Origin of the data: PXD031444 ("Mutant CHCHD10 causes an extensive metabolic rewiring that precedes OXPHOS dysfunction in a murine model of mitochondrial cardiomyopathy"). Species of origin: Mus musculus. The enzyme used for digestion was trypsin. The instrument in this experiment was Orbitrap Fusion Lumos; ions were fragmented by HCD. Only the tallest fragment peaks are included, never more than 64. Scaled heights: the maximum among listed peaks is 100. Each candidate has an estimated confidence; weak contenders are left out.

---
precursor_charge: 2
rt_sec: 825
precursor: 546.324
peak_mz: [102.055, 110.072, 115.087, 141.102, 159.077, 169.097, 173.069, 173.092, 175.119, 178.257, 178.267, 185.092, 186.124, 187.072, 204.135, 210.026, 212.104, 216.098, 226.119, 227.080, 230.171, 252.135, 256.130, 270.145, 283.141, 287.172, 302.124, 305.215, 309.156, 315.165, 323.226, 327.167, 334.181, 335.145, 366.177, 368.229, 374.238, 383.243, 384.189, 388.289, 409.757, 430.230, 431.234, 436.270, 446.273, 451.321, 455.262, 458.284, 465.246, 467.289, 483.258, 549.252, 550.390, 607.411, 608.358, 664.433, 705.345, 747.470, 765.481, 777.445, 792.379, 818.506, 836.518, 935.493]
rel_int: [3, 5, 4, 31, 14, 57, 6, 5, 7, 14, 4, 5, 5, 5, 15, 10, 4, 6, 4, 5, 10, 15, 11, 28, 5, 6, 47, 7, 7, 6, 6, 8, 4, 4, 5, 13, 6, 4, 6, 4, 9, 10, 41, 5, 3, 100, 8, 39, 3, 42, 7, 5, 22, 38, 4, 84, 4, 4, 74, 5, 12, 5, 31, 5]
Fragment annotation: y1+ = 451.321, y2+ = 550.390, y3+ = 607.411, y4+ = 664.433, y5+ = 765.481, y5++ = 383.243, y6+ = 836.518, y7++ = 467.289, b2+ = 159.077, b3+ = 256.130, b4+ = 327.167, y5-H2O+ = 747.470, y5-H2O++ = 374.238, y6-H2O+ = 818.506, y6-H2O++ = 409.757, y7-H2O++ = 458.284, b4-H2O+ = 309.156, internal-AP-CO = 141.102, internal-AP = 169.097, internal-AT = 173.092, internal-TGG = 216.098, internal-PAT-H2O = 252.135, internal-PAT = 270.145, internal-TGGV = 315.165, internal-PATGG = 384.189, internal-PATGGV = 483.258, cleaved tag = 305.215
Best hit: SAPATGGVK(tmtpro), very high
Modifications: a TMTpro tag on K9 | Chemical formula: C41[13C]7H83N11[15N]2O15 | Intensity explained: 69% | Backbone bonds with an ion: 7 of 8